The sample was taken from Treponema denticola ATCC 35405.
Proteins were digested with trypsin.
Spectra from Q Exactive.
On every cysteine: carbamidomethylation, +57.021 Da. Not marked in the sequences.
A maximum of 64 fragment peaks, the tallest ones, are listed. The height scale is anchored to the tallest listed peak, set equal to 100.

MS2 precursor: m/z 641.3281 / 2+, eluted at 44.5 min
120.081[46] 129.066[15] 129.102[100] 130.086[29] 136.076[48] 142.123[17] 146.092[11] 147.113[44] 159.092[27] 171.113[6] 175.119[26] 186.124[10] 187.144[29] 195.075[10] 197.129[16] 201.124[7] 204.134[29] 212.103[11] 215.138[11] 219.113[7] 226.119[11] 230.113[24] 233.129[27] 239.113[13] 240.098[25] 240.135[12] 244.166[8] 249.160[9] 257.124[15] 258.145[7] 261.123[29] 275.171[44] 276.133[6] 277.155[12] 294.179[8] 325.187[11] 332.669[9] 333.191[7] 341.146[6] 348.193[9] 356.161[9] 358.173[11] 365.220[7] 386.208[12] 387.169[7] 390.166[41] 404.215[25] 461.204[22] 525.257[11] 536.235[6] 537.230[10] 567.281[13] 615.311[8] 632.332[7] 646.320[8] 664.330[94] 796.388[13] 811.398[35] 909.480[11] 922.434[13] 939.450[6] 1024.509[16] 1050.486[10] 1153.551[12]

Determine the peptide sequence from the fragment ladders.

The 2+ precursor ion, m/z 641.3281, has neutral mass 1280.642 Da.

y ions: C-terminus first, starting mass water plus a proton (19.018):
y1 147.113: +128.095 = K
y2 204.134: +57.021 = G
y3 275.171: +71.037 = A
y4 404.215: +129.044 = E
y5 567.281: +163.066 = Y
y6 664.330: +97.049 = P
y7 811.398: +147.068 = F
y8 939.450: +128.052 = Q
The whole peptide (MH+) lies 342.20 above the last y ion, matching a gap consistent with R + W

Putting the steps together: [gap 342.20]QFPYEAGK. This is not a full sequence.

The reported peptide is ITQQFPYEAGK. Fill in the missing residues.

342.20: ITQ, 342.190 by calculation
Whole peptide: calculated 1280.640 Da, measured 1280.642.

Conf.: high, 99%
Assignments: 129.102 is y1-H2O | 664.330 is y6 | 136.076 is immonium Y | 120.081 is immonium F | 275.171 is y3 | 147.113 is y1 | 390.166 is PYE internal | 811.398 is y7 | 204.134 is y2 | 187.144 is a2 | 130.086 is y1-NH3 | 261.123 is PY internal | 233.129 is PY-CO internal | 404.215 is y4 | 230.113 is TQ internal | 461.204 is PYEA internal | 197.129 is b2-H2O | 129.066 is AG internal | 257.124 is QQ internal | 922.434 is y8-NH3 | 567.281 is y5 | 386.208 is y4-H2O | 325.187 is b3-H2O | 525.257 is y9-H2O^2+ | 212.103 is TQ-H2O internal | 215.138 is b2 | 358.173 is TQQ internal | 186.124 is y2-H2O | 1050.486 is y9-NH3 | 537.230 is FPYE internal | 332.669 is y6^2+ | 646.320 is y6-H2O | 258.145 is y3-NH3 | 939.450 is y8 | 276.133 is QF internal